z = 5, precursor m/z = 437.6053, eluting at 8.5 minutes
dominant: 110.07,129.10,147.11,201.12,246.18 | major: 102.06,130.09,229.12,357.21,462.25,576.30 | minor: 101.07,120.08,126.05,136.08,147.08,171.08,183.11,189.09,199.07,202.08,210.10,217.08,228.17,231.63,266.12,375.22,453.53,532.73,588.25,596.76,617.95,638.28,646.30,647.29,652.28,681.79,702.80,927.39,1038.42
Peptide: VESSTHETFHHQTSNSEVK 90%
Mods: none
Elemental formula: C91H138N28O35
Error: +1.0 ppm
Explained intensity: 79%
Cleavages seen: 6 of 18
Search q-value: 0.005
Source protein: Lethal(2) giant larvae protein homolog 1-like isoform X1 (LOC116296285, A0A6P8I5D4)
Observed mass: 2182.990 Da
Residues whose order the peaks leave open: V1-E2, S3-S14
Interpreted peaks: 201.12 -> a2 | 110.07 -> imm(H) | 246.18 -> y2 | 147.11 -> y1 | 129.10 -> y1-H2O | 102.06 -> imm(E) | 130.09 -> y1-NH3 | 229.12 -> b2 | 357.21 -> y3-H2O | 462.25 -> y4 | 576.30 -> y5 | 217.08 -> internal-ES | 171.08 -> internal-ST-H2O | 189.09 -> internal-ST | 375.22 -> y3 | 120.08 -> imm(F) | 101.07 -> imm(Q) | 199.07 -> internal-ES-H2O | 231.63 -> y4(2+) | 266.12 -> internal-HQ | 202.08 -> internal-SN | 646.30 -> y6-NH3 | 228.17 -> y2-H2O

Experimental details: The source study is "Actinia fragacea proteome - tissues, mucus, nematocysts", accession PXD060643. The biological material was derived from Actinia fragacea. Conditions of this sample: extract: SDT buffer protein extract, trypsin digest. Enzymatic digestion was performed using trypsin. Measurements were performed with Q Exactive HF as the instrument.